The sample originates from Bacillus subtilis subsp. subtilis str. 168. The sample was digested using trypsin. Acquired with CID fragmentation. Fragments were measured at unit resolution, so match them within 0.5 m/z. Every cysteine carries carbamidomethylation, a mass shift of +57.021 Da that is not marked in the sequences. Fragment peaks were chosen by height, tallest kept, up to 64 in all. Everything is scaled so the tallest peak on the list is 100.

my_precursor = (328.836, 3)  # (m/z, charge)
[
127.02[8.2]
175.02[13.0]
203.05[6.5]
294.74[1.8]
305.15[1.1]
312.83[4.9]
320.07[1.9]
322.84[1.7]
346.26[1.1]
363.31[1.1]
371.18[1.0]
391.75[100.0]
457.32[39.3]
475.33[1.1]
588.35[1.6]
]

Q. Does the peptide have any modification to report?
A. No, nothing to report.

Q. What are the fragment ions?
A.
ion	m/z
a2	175.02
b2	203.05
y8++	391.75
y9++	457.32
y5	475.33
y6	588.35

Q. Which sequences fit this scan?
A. {"AMGHIEAGAK": "99%"}

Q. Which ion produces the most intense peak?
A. You are looking at y8++ at m/z 391.75, which corresponds to the last 8 residues (GHIEAGAK), charge 2+.

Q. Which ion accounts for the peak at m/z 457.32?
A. m/z 457.32 is identified as y9++, representing the last 9 residues (MGHIEAGAK), charge 2+.